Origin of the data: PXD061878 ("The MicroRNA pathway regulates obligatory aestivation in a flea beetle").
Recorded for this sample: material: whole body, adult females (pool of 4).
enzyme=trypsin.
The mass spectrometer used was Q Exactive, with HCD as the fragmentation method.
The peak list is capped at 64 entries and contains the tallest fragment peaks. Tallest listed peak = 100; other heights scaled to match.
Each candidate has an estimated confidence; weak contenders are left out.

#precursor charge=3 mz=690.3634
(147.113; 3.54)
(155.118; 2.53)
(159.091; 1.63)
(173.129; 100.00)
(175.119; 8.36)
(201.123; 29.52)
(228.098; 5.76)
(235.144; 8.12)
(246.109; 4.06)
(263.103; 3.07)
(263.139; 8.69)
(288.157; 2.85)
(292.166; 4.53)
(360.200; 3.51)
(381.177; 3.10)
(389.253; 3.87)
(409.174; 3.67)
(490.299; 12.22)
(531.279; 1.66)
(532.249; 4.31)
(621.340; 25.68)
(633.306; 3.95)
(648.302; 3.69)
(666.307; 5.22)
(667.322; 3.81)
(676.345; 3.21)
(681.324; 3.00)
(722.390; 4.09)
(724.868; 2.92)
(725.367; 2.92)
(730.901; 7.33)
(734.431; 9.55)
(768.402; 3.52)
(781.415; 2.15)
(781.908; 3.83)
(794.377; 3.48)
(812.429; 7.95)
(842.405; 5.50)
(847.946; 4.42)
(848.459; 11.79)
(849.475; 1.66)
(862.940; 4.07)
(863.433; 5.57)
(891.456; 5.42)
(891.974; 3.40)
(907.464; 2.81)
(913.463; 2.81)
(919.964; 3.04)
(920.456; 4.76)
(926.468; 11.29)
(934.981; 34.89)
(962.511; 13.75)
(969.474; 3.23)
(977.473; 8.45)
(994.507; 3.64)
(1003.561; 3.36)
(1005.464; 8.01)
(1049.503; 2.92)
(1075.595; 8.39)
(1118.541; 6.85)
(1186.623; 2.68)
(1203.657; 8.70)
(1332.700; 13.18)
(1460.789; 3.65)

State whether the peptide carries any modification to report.
None to report.

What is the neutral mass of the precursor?
Using (m/z − 1.00728) × 3, the mass is 2068.068 Da.

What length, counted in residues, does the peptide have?
Its length is 18 residues.

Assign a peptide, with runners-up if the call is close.
TVSSAYKEQLNNLMTTLR
Probability correct: 0.99

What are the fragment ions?
173.13 → a2
175.12 → y1
201.12 → b2
228.10 → internal-SSA-H2O
246.11 → internal-SSA
288.16 → b3
292.17 → internal-YK
389.25 → y3
409.17 → internal-SSAY
490.30 → y4
621.34 → y5
722.39 → y12-NH3^2
724.87 → b13^2
725.37 → b13^2 isotope
730.90 → y12^2
734.43 → y6
812.43 → y13^2
847.95 → y14^2
848.46 → y7
926.47 → y16-NH3^2
934.98 → y16^2
962.51 → y8
977.47 → b9-NH3
1075.60 → y9
1186.62 → y10-NH3
1203.66 → y10
1332.70 → y11
1460.79 → y12